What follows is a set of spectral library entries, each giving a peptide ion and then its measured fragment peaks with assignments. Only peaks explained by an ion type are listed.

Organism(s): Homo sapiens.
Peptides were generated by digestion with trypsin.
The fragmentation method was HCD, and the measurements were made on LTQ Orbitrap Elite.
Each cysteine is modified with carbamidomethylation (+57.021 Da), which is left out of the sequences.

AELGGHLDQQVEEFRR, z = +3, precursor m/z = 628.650
  [120.081:27] = Imm-F
  [173.091:48] = a2
  [175.118:22] = y1
  [201.087:54] = b2
  [252.108:13] = internal GGH
  [365.192:6] = internal LGGH
  [452.227:9] = b9-18(2+)
  [524.263:26] = y13(3+)
  [537.781:6] = y8-17(2+)
  [546.281:28] = y8(2+)
  [561.952:46] = y14(3+)
  [603.791:19] = y9(2+)
  [604.297:20] = y9(2+)+i
  [660.336:50] = y10(2+)
  [719.343:16] = y5-17
  [728.868:22] = y11(2+)
  [736.359:6] = y5
  [757.380:31] = y12(2+)
  [777.374:16] = b14(2+)
  [785.886:100] = y13(2+)
  [842.434:66] = y14(2+)
  [903.446:14] = b9-18
  [906.958:7] = y15(2+)
  [1091.559:12] = y8
Reliability: almost certain

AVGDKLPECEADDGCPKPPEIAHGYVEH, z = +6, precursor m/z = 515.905
  [133.043:41] = Imm-C(cam)
  [136.075:32] = Imm-Y
  [143.118:100] = a2
  [156.076:65] = y1
  [171.113:30] = b2
  [267.113:19] = y2-18
  [285.119:10] = y2
  [371.170:18] = y6(2+)
  [384.189:9] = y3
  [414.234:22] = internal GDKL
  [416.868:12] = y11(3+)
  [491.919:8] = y13(3+)
  [564.265:9] = y15(3+)
  [576.277:23] = y10(2+)
  [584.340:14] = b6
  [586.263:8] = y5-18
  [604.274:22] = y5
  [624.803:90] = y11(2+)
  [640.961:16] = y17(3+)
  [737.373:9] = y13(2+)
  [741.330:14] = y6
  [810.429:11] = b8
  [812.370:8] = y7
Reliability: almost certain